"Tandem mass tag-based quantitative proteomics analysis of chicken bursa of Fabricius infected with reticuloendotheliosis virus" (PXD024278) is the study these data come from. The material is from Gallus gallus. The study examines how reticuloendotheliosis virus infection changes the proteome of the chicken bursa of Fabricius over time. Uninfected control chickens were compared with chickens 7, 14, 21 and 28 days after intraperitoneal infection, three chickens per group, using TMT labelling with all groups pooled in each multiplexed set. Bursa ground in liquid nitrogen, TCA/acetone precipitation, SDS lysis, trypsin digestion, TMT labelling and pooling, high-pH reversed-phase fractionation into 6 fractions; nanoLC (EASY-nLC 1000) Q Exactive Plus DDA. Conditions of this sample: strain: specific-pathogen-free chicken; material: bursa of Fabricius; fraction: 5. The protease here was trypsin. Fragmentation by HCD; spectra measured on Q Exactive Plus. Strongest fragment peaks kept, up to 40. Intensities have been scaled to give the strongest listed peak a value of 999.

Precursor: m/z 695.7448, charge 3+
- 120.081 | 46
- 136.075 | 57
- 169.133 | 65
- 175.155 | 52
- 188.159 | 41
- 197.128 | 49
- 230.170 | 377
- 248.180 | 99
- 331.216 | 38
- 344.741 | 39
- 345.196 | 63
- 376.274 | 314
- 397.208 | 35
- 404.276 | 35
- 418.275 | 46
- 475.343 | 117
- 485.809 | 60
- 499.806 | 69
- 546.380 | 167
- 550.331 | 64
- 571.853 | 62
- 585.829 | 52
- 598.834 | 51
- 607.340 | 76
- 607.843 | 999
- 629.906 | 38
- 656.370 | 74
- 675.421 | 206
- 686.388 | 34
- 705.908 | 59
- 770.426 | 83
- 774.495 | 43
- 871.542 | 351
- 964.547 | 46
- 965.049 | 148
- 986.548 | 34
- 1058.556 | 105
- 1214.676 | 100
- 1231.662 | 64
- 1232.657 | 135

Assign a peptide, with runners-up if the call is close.
(tmt)-TK(tmt)FYTDPVEAVK(tmt)
Probability correct: 0.99

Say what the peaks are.
b6(2+) at 607.843, intact tag at 230.170, y6 at 871.542, y1 at 376.274, y4 at 675.421, y3 at 546.380, y2 at 475.343, b6 at 1214.676, b9(2+) at 770.426, b7(2+) at 656.370, b4(2+) at 499.806, internal-PV-CO at 169.133, b5(2+) at 550.331, b8(2+) at 705.908, Y immonium at 136.075, b6-H2O(2+) at 598.834, internal-PV at 197.128, b3(2+) at 418.275, F immonium at 120.081, y5 at 774.495, b2(2+) at 344.741, b1 at 331.216, internal-PVEA at 397.208

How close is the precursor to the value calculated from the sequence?
Error in ppm: 0.0 (calculated m/z 695.7448).

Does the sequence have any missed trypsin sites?
1, namely after K2.

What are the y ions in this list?
y1, y2, y3, y4, y5 and y6.